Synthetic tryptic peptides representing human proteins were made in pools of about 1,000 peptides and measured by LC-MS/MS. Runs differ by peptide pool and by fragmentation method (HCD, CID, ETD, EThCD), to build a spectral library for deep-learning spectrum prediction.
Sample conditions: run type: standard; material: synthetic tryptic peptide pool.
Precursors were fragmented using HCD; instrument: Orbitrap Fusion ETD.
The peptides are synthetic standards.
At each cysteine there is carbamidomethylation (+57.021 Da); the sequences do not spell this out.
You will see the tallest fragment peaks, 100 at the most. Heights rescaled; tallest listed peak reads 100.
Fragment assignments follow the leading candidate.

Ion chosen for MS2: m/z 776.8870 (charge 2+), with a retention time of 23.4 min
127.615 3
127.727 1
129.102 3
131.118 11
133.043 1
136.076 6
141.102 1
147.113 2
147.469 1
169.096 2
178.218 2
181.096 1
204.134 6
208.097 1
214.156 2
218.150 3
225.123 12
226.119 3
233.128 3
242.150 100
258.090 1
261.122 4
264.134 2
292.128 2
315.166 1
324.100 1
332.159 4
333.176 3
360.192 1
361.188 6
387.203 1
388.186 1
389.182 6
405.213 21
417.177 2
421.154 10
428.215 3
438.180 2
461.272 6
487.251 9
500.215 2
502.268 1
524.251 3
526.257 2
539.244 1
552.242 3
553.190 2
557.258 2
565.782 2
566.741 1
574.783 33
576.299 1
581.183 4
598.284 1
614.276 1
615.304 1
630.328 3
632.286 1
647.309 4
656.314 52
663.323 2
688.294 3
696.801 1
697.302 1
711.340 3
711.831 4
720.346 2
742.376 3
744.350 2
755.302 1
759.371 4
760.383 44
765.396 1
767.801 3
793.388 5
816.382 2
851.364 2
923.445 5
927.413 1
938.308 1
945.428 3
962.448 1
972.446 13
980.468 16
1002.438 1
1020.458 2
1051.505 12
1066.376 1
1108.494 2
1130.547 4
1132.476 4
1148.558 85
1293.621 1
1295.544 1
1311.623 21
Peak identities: 129.102 -> y1-H2O; 136.076 -> Imm-Y; 141.102 -> PA-CO internal; 147.113 -> y1; 169.096 -> PA internal; 204.134 -> y2; 214.156 -> a2; 225.123 -> b2-NH3; 226.119 -> PAG internal; 233.128 -> YP-CO internal; 242.150 -> b2; 261.122 -> YP internal; 264.134 -> QY-CO internal; 292.128 -> QY internal; 315.166 -> y3-H2O; 332.159 -> YPA internal; 333.176 -> y3; 387.203 -> b3-H2O; 388.186 -> b3-NH3; 389.182 -> QYP internal; 405.213 -> b3; 428.215 -> PSDK internal; 461.272 -> y4; 502.268 -> b4; 526.257 -> y10^2; 557.258 -> PSDKE internal; 565.782 -> y11-H2O^2; 574.783 -> y11^2; 576.299 -> y5; 614.276 -> PSDKEG internal; 630.328 -> b6; 647.309 -> y12-H2O^2; 656.314 -> y12^2; 711.340 -> y13-H2O^2; 711.831 -> y13-NH3^2; 720.346 -> y13^2; 742.376 -> y7-H2O; 760.383 -> y7; 765.396 -> a7; 793.388 -> b7; 923.445 -> y8; 962.448 -> y9-H2O; 980.468 -> y9; 1051.505 -> y10; 1130.547 -> y11-H2O; 1148.558 -> y11; 1293.621 -> y12-H2O; 1311.623 -> y12
Peptide: LQYPAGYPSDKEGK
Posterior probability: 99%
Mods: none
Calculated monoisotopic mass: 1551.7569 Da
Matched intensity: 80%
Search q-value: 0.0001
Measured neutral mass: 1551.759 Da